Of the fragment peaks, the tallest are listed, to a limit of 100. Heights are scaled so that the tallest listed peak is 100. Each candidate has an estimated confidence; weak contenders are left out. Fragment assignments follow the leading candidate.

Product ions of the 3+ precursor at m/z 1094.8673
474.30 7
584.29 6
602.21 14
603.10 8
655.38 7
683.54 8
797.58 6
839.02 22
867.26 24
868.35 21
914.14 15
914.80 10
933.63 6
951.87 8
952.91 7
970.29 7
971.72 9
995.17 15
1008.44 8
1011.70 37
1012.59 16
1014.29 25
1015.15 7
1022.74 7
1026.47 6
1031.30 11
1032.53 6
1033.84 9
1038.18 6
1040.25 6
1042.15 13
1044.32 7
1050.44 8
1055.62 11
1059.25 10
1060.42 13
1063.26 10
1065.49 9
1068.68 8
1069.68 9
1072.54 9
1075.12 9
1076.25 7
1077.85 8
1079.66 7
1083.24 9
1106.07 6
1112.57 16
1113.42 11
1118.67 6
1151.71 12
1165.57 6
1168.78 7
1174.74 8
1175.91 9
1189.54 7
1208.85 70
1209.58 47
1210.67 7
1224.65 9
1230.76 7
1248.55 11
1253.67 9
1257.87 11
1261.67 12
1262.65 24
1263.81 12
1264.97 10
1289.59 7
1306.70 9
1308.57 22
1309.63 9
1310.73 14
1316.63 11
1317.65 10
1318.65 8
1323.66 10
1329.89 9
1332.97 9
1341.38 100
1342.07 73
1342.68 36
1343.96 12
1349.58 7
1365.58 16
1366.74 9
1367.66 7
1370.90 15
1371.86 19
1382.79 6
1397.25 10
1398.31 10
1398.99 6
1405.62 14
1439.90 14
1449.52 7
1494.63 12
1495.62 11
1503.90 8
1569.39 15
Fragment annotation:
y9 1112.57
y11 1308.57
y12 1365.58
y13 1494.63
y14++ 797.58
y18++ 1011.70
y22++ 1208.85
y25++ 1341.38
y26++ 1405.62
b5 474.30
b6 602.21
b9 867.26
b13 1261.67
b27++ 1382.79
y8-NH3 1008.44
b6-H2O 584.29
y9 iso1 1113.42
y11 iso1 1309.63
y12 iso1 1366.74
y13 iso1 1495.62
Candidates:
* DSSLAQPPAPPTVPEAMVEGPVSTEEFLQMK [strong]
Modified residues: none
Chemical formula: C144H228N34O49S2
Calculated mass: 3281.5836 Da
Precursor error: -1.1 ppm
Cleavages seen: 10 of 30

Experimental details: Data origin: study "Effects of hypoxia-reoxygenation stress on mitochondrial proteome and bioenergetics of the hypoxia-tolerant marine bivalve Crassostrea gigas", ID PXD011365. Species sampled: Magallana gigas. Recorded for this sample: material: gill mitochondria; extract: phosphoprotein-enriched mitochondrial proteins. Digestion was done with trypsin. Fragment m/z values are accurate only to about 0.5.